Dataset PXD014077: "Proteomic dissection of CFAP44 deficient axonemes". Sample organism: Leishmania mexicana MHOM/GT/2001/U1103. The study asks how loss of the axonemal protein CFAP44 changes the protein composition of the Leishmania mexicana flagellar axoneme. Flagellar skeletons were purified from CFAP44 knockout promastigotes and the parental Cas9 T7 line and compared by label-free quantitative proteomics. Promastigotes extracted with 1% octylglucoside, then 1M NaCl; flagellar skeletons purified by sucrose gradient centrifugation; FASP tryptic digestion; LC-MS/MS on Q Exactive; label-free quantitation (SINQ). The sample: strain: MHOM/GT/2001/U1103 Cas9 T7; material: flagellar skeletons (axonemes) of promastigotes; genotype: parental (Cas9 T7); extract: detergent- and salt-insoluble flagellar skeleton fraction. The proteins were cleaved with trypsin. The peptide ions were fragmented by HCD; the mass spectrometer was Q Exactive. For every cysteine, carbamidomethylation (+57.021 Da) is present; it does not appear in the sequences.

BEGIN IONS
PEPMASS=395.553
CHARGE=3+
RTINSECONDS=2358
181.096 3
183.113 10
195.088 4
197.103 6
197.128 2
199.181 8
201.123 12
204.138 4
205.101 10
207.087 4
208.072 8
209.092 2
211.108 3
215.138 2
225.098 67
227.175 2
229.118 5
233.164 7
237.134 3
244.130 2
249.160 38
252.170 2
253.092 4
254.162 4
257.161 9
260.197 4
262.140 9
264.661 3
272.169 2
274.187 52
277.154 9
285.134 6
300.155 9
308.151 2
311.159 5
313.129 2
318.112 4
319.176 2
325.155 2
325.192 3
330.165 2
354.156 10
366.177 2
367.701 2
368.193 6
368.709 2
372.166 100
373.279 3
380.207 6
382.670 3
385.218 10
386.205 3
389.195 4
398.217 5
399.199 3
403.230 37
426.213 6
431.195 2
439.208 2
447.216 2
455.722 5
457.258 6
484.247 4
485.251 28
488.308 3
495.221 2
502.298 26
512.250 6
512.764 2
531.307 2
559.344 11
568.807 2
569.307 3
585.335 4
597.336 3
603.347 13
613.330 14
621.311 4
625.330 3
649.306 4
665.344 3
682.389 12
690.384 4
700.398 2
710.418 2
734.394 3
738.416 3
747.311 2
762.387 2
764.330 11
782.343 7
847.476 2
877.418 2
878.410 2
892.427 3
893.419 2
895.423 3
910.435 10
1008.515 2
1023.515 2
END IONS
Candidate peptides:
  SHFIPTVEVR (high, 99%)
Modifications: none
Formula: C54H85N15O15
Calculated monoisotopic mass: 1183.6350 Da
Explained intensity: 57%
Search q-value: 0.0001
Taxon: Leishmania mexicana
Neutral mass: 1183.637 Da
Stretches of unproven order: S1-H2, V9-R10
Fragment assignments: 274.187 is y2 | 403.230 is y3 | 502.298 is y4 | 603.347 is y5 | 700.398 is y6 | 225.098 is b2 | 372.166 is b3 | 485.251 is b4 | 257.161 is y2-NH3 | 385.218 is y3-H2O | 386.205 is y3-NH3 | 585.335 is y5-H2O | 682.389 is y6-H2O | 207.087 is b2-H2O | 354.156 is b3-H2O | 665.344 is b6-H2O | 197.103 is a2 | 457.258 is a4 | 183.113 is TV-H2O internal | 201.123 is TV internal | 211.108 is VE-H2O internal | 229.118 is VE internal | 285.134 is HF internal | 330.165 is TVE internal | 398.217 is HFI internal
Looks chimeric with: TMADLIK (2+), giving 260.197 is y2 | 373.279 is y3 | 488.308 is y4 | 559.344 is y5 | 690.384 is y6